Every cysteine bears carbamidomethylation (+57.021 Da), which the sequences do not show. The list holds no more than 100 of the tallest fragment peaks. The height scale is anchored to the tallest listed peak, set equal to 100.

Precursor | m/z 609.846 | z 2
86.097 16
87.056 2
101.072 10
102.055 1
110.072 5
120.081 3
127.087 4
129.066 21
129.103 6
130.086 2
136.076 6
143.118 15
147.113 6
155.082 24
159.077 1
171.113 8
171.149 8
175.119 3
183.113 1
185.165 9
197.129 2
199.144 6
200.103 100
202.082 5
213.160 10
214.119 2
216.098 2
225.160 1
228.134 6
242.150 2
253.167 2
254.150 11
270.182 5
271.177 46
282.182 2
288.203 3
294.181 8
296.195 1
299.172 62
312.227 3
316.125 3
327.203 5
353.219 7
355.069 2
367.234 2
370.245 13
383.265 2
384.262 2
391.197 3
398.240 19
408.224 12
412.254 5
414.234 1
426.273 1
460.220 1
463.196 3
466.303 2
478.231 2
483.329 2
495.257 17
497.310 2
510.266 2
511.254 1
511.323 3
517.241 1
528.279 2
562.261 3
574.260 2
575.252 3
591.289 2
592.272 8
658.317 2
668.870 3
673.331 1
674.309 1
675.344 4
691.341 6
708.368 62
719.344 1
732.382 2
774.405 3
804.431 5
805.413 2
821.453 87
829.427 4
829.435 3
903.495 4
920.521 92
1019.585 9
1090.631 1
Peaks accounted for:
- immonium L/I, 86.097
- immonium N, 87.056
- a2, 101.072
- immonium F, 120.081
- b2, 129.066
- y1-18, 129.103
- y1-17, 130.086
- int(AV-28), 143.118
- y1, 147.113
- int(AV), 171.113
- int(VV-28), 171.149
- int(VI-28), 185.165
- int(VV), 199.144
- b3, 200.103
- int(NS), 202.082
- int(VI), 213.160
- int(VN), 214.119
- int(AAV), 242.150
- int(AVV), 270.182
- a4, 271.177
- y2, 294.181
- b4, 299.172
- int(VVI), 312.227
- int(NSN), 316.125
- int(IVN), 327.203
- a5, 370.245
- int(AVVI), 383.265
- y3-17, 391.197
- b5, 398.240
- y3, 408.224
- int(IVNS), 414.234
- int(VIVN), 426.273
- int(NSNF), 463.196
- y4-17, 478.231
- a6, 483.329
- y4, 495.257
- b6, 511.323
- y5-18, 591.289
- y5-17, 592.272
- y6-17, 691.341
- y6, 708.368
- y7-17, 804.431
- y7, 821.453
- y8-17, 903.495
- y8, 920.521
- y9, 1019.585
- y10, 1090.631
ID: GAAVVIVNSNFK [almost certain, 99%]
Mods: none
Explained intensity: 84%
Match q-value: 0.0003
Protein: Galactokinase (galK, A0A7H8UJ71)
Location: 204-215
Order taken from the database: G1-A2, V7-N8

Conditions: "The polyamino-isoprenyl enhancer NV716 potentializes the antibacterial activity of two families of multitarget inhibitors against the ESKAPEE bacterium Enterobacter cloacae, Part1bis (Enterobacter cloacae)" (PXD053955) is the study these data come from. Material from Enterobacter cloacae was analysed. Recorded for this sample: strain: ATCC 23355; material: cell lysate; extract: streptavidin enrichment of click-labelled proteins. The proteins had been digested by trypsin. Tandem mass spectra were obtained on Q Exactive Plus. Where isotope peaks gave a fragment's charge, it was converted to its singly charged m/z.